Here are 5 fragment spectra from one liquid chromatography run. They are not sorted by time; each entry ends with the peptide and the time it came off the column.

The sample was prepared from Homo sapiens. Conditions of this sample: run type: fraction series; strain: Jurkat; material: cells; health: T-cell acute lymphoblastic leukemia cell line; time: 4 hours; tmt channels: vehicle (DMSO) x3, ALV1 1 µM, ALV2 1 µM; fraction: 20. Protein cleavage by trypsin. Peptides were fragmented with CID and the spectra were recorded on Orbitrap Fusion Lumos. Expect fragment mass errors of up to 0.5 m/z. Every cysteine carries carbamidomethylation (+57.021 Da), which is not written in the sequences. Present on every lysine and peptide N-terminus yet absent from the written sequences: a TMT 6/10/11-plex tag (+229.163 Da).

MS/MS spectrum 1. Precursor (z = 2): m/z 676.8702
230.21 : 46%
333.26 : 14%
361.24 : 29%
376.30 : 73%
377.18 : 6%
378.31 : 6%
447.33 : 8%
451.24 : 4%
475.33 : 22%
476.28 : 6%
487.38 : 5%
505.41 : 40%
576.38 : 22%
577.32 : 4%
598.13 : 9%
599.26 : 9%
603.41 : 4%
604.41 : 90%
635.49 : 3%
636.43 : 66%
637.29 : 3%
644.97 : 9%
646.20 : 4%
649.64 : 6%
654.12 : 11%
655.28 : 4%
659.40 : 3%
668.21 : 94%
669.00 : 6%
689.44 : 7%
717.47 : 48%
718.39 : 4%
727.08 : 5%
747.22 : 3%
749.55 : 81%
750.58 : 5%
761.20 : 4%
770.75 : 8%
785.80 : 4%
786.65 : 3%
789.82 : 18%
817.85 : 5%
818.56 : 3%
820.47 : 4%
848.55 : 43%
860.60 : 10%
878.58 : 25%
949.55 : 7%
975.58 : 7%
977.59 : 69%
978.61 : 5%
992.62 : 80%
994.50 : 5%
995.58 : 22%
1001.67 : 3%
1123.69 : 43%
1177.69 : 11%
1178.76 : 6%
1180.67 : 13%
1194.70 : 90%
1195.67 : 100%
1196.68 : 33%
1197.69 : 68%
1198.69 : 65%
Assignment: MNELMEK - 99%
Peak annotations:
376.30	y1
505.41	y2
636.43	y3
749.55	y4
878.58	y5
992.62	y6
361.24	b1
475.33	b2
604.41	b3
717.47	b4
848.55	b5
977.59	b6
487.38	y2-H2O
860.60	y5-H2O
975.58	y6-NH3
333.26	a1
447.33	a2
576.38	a3
689.44	a4
820.47	a5
949.55	a6
668.21	precursor-H2O^2+
377.18	y1 iso1
476.28	b2 iso1
637.29	y3 iso1
718.39	b4 iso1
750.58	y4 iso1
978.61	b6 iso1
Retention time: 90.7 min

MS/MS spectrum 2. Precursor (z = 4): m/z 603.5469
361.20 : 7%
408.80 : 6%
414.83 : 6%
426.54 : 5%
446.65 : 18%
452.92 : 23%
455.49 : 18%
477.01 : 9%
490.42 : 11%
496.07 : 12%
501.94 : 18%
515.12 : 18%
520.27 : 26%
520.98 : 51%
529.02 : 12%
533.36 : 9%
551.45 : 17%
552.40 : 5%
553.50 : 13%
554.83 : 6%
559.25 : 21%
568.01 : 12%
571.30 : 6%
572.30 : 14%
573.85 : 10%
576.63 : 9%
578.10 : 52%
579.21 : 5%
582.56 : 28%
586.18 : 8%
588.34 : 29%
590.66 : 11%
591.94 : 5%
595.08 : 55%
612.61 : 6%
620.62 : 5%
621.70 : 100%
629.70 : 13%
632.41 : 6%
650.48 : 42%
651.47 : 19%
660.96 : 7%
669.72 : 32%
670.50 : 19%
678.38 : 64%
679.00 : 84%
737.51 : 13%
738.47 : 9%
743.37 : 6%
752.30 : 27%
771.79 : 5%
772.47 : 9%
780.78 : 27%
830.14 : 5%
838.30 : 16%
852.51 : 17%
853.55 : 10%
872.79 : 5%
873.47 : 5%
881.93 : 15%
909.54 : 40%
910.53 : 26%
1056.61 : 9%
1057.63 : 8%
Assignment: FSSVSDGFNSDSTSHHGGK - 99%
Peak annotations:
490.42	y3
426.54	y6^2+
477.01	y7^2+
578.10	y9^2+
621.70	y10^2+
414.83	y10^3+
678.38	y11^2+
452.92	y11^3+
752.30	y12^2+
501.94	y12^3+
520.98	y13^3+
838.30	y14^2+
559.25	y14^3+
588.34	y15^3+
551.45	b3
650.48	b4
737.51	b5
852.51	b6
909.54	b7
1056.61	b8
629.70	b10^2+
533.36	b3-H2O
632.41	b4-H2O
780.78	y13^2+ or b13^2+
552.40	b3 iso1
651.47	b4 iso1
853.55	b6 iso1
910.53	b7 iso1
Retention time: 48.5 min

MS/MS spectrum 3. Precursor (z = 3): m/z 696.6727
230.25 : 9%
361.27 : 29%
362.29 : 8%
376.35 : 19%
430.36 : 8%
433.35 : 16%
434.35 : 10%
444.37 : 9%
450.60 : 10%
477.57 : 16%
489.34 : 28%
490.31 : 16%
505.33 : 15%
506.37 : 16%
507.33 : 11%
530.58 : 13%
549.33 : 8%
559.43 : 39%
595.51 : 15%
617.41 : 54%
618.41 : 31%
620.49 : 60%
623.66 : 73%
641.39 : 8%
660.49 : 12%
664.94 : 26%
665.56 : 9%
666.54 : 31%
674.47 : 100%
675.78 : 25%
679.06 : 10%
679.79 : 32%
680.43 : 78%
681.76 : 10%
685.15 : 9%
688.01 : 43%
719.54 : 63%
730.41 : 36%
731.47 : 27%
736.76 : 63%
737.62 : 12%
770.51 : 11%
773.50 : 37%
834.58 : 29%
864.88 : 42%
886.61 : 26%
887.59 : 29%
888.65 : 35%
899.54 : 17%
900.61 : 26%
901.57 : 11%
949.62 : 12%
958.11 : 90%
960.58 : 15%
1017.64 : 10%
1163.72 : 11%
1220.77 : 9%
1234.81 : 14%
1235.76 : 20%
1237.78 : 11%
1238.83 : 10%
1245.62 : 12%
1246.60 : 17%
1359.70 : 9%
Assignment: GPEQEECEGLLQQWR - 99%
Peak annotations:
361.27	y2
489.34	y3
617.41	y4
730.41	y5
900.61	y7
595.51	y9^2+
641.39	b4
770.51	b5
899.54	b6
530.58	b7^2+
1245.62	b9
623.66	b9^2+
679.79	b10^2+
736.76	b11^2+
864.88	b13^2+
506.37	y8-H2O^2+
362.29	y2 iso1
Retention time: 114.2 min

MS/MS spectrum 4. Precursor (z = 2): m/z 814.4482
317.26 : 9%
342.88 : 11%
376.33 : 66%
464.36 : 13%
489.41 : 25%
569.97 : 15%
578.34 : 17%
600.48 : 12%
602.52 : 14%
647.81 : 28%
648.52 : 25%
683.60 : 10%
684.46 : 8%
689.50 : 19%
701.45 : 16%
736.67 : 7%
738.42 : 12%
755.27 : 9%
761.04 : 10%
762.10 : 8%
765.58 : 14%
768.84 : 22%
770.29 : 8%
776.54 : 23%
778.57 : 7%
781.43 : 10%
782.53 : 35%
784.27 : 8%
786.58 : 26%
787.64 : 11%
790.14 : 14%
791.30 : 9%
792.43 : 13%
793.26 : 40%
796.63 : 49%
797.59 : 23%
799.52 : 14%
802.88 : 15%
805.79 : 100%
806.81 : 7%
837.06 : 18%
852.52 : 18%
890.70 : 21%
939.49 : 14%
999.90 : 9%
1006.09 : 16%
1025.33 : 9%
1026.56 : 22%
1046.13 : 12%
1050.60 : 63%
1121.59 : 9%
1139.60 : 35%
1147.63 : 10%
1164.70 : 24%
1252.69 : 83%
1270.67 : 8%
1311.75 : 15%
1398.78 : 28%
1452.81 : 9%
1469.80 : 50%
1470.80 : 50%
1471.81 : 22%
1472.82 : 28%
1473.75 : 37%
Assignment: SFNCNSSLIK - 99%
Peak annotations:
376.33	y1
489.41	y2
602.52	y3
689.50	y4
776.54	y5
890.70	y6
1050.60	y7
1164.70	y8
1311.75	y9
317.26	b1
464.36	b2
578.34	b3
738.42	b4
852.52	b5
939.49	b6
1026.56	b7
1139.60	b8
1252.69	b9
1147.63	y8-NH3
1121.59	b8-H2O
805.79	precursor-H2O^2+
Retention time: 87.6 min

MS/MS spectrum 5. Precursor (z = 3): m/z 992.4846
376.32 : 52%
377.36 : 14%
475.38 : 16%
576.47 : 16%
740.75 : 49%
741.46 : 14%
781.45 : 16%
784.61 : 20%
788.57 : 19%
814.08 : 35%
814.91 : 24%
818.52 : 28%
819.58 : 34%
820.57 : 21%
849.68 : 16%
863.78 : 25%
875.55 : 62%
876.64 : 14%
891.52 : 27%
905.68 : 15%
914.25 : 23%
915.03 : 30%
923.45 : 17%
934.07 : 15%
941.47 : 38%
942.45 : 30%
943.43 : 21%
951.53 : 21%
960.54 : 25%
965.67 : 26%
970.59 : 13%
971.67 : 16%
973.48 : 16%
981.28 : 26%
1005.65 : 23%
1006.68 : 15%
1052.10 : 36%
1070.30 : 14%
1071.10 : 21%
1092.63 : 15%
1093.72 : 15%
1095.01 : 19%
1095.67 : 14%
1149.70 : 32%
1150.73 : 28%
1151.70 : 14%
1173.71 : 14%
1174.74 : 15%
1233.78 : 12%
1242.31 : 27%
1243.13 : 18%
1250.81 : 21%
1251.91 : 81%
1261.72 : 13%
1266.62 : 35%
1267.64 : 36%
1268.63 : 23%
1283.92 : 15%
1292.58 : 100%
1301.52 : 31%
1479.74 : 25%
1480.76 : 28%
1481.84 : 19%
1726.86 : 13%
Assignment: CVEYCPEVNVM[Oxidation]VTGSWDQTVK - 99%
Peak annotations:
376.32	y1
475.38	y2
576.47	y3
819.58	y5
1005.65	y6
1092.63	y7
1149.70	y8
1250.81	y9
781.45	b4
941.47	b5
1266.62	b8
1479.74	b10
740.75	b10^2+
814.08	b11^2+
863.78	b12^2+
914.25	b13^2+
1233.78	y9-NH3
960.54	y15-H2O^2+
923.45	b5-H2O
1242.31	b19-H2O^2+
377.36	y1 iso1
820.57	y5 iso1
1006.68	y6 iso1
1150.73	y8 iso1
1480.76	b10 iso1
Retention time: 163.5 min